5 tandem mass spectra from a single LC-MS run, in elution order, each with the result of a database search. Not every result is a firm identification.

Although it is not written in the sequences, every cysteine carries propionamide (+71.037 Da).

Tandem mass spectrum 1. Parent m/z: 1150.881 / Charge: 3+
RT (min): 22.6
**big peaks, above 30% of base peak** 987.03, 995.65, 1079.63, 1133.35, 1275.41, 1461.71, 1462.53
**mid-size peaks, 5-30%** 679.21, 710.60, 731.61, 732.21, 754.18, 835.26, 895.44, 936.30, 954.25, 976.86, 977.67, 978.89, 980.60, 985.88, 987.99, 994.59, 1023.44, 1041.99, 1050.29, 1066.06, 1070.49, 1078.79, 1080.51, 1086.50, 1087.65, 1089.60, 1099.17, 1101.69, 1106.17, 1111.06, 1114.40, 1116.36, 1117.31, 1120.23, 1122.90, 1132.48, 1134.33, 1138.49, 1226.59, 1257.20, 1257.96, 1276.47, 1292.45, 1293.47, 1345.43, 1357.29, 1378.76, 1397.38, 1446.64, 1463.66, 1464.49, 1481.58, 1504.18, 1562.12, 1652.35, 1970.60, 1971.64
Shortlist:
  QAQTQTSPEHLAPQQDQVPTQAQSQEQTSEK with an M+2 precursor | 60%
Fragment ions: 731.61 = y13²⁺ | 936.30 = y8 | 994.59 = b18²⁺ | 1114.40 = y20²⁺ | 1257.20 = b23²⁺ | 1292.45 = b12 or b24-NH3²⁺ | 1446.64 = y26²⁺ | 1461.71 = y13

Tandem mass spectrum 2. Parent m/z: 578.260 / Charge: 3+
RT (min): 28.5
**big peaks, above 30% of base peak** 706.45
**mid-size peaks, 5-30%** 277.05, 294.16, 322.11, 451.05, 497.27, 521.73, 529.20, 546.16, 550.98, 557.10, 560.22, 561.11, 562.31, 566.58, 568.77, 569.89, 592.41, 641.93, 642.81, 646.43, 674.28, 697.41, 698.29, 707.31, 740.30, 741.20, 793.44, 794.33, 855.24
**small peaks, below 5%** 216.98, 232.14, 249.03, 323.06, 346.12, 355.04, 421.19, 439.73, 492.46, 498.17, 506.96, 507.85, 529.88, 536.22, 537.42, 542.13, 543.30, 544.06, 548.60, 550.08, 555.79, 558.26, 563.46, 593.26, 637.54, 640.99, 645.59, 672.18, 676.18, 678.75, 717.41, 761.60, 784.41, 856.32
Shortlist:
  FCEVAKEN(deam)GM(ox)DVFR | 98%
Modifications: deamidation on N8 and oxidation on M10
Stretches of unproven order: C2-E3, K6-E7, G9-M10, V12-R14
Fragment ions: 294.16 = a2 | 322.11 = y2 or b2 | 421.19 = y3 | 451.05 = b3 | 497.27 = b8²⁺ | 529.20 = y13³⁺ | 536.22 = y4 | 550.08 = b4 | 557.10 = y9²⁺ | 592.41 = y10²⁺ | 641.93 = y11²⁺ | 697.41 = b12-H2O²⁺ or y12-H2O²⁺ | 706.45 = y12²⁺ or b12²⁺ | 740.30 = y6 | 741.20 = y6 M+1 | 793.44 = y13²⁺ | 855.24 = y7

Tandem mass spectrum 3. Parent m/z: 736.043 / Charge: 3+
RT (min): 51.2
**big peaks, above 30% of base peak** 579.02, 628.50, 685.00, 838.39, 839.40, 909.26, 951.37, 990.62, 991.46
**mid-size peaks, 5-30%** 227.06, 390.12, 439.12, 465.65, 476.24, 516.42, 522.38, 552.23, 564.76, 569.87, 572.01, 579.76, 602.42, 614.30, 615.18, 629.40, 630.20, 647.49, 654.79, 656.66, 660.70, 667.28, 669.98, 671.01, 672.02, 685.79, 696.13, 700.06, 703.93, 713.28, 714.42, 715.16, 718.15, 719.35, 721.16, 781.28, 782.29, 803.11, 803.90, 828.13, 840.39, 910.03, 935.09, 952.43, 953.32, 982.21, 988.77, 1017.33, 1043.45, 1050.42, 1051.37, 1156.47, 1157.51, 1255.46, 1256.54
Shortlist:
  PEYPDGRDIIVIGNDITYR | 99%
Modifications: none
Stretches of unproven order: P1-E2, P4-D5, G6-D8, Y18-R19
Fragment ions: 227.06 = b2 | 390.12 = b3 | 439.12 = y3 | 465.65 = b8²⁺ | 476.24 = y8²⁺ | 522.38 = b9²⁺ | 552.23 = y4 | 569.87 = b10-H2O²⁺ | 579.02 = b10²⁺ | 628.50 = b11²⁺ | 660.70 = y17³⁺ | 667.28 = y5 | 685.00 = b12²⁺ | 713.28 = b13²⁺ | 781.28 = y6 | 803.11 = y14²⁺ | 828.13 = b15²⁺ | 838.39 = y7 | 839.40 = y7 M+1 | 909.26 = y16²⁺ | 935.09 = b17²⁺ | 951.37 = y8 | 952.43 = y8 M+1 | 990.62 = y17²⁺ | 1043.45 = b9 | 1050.42 = y9 | 1051.37 = y9 M+1 | 1156.47 = b10 | 1255.46 = b11

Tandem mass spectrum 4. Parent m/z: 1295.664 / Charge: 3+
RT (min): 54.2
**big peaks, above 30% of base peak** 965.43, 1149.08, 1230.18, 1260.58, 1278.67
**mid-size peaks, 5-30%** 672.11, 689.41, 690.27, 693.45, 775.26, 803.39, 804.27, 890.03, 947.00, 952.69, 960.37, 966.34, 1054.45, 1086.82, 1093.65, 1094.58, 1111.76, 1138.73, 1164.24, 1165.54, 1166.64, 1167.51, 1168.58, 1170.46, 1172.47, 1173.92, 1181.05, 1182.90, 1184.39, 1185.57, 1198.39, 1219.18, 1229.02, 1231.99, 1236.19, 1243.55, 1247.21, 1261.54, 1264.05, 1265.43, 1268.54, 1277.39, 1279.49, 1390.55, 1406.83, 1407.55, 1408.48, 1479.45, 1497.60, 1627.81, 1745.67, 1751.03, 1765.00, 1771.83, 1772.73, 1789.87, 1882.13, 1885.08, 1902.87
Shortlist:
  SKSICVDQNKPLFITAGLDSLCQIGSPPVPDSDIGK | 60%
Fragment ions: 689.41 = b6 | 1094.58 = y11-NH3 | 1111.76 = y11 | 1247.21 = b35³⁺ | 1627.81 = b14-NH3

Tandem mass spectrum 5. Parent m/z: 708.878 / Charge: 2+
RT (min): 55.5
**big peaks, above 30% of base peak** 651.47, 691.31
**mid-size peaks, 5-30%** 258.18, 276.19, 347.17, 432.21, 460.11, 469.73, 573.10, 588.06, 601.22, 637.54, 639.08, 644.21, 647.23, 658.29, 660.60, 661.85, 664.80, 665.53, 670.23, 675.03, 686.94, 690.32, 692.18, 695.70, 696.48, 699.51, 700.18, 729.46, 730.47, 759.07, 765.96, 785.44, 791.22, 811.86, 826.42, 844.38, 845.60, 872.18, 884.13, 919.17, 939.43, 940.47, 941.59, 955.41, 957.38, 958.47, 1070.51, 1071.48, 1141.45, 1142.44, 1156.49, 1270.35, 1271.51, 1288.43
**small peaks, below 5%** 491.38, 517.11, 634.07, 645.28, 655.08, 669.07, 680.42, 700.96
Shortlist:
  DTGWLDRLIAEK | 99%
Modifications: none
Stretches of unproven order: G3-D6, R7-I9
Fragment ions: 258.18 = y2-H2O | 276.19 = y2 | 347.17 = y3 | 432.21 = a4 | 460.11 = b4 or y4 | 601.22 = y10²⁺ | 651.47 = y11²⁺ | 670.23 = b6-H2O | 729.46 = y6 | 730.47 = y6 M+1 | 826.42 = y7-H2O or b7-H2O | 844.38 = y7 or b7 | 939.43 = b8-H2O or y8-H2O | 957.38 = b8 or y8 | 1070.51 = b9 | 1071.48 = b9 M+1 | 1141.45 = b10 | 1270.35 = b11 | 1271.51 = b11 M+1

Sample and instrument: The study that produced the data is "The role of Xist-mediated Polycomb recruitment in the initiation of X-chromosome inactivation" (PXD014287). The analysed material came from Mus musculus. The study asks how Xist RNA repeat regions recruit Polycomb complexes during the start of X-chromosome loss of activity, using Xist-inducible mutants in male mouse embryonic stem cells. ChIRP-MS captured the proteins bound to full-length Xist and to Xist lacking the B and C repeats after doxycycline induction at day 3 of differentiation, with uninduced full-length cells as the negative control. Only one run, the ΔB+C induced sample, is deposited here. Proteolysis was carried out with trypsin. The experiment used LTQ Orbitrap Velos as its mass spectrometer. Low-resolution MS/MS; allow 0.5 m/z on fragment masses.